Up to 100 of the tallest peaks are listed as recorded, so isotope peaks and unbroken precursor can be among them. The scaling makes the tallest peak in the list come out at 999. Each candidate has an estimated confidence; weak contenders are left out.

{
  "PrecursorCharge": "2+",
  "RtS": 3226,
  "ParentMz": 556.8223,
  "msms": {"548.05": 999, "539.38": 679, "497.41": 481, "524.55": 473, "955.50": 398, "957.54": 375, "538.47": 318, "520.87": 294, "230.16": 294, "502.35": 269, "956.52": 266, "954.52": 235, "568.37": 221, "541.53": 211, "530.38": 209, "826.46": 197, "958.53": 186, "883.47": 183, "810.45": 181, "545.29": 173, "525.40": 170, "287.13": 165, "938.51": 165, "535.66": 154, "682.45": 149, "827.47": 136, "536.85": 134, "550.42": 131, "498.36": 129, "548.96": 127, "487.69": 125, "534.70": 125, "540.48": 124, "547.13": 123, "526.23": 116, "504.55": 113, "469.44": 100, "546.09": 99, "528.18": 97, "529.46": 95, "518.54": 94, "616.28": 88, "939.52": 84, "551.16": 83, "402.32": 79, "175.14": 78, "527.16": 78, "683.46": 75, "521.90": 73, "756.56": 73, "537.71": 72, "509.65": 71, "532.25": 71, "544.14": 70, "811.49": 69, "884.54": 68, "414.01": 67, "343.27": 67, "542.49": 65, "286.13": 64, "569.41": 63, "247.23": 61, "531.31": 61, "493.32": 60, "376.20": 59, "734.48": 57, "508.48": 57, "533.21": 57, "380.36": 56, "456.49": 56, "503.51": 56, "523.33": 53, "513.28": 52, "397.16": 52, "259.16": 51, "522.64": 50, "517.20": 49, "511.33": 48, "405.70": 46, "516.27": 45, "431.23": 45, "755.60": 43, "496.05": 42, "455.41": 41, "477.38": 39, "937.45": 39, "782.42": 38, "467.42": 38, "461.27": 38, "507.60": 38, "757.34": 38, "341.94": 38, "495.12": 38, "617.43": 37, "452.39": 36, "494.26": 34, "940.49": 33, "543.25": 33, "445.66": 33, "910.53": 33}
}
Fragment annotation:
y1 175.14
y3 431.23
y4 545.29
y5 616.28
y7 826.46
b1 287.13
b3 497.41
b4 568.37
b5 682.45
b6 810.45
b7 938.51
y2-NH3 286.13
b4-H2O 550.42
a1 259.16
a3 469.44
a7 910.53
precursor-H2O^2+ 548.05
b3 iso1 498.36
b4 iso1 569.41
y5 iso1 617.43
b5 iso1 683.46
b6 iso1 811.49
b7 iso1 939.52
Candidates:
  (tmt)-GPLANQQR | 99%
PTMs: a TMT 6/10/11-plex tag on the N-terminus | Molecular formula: C44[13C]4H82N15[15N]O14 | Intensity explained: 30% | Cleavages seen: 6 of 7 | Protein's organism: Homo sapiens | Residues whose order the peaks leave open: P2-L3

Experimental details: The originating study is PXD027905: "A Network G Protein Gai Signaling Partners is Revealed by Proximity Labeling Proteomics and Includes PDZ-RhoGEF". Biological source: Homo sapiens. Proteolysis: trypsin. Peptides were fragmented with CID and the spectra were recorded on Orbitrap Fusion. Fragment masses are of low resolution, good to about 0.5 m/z.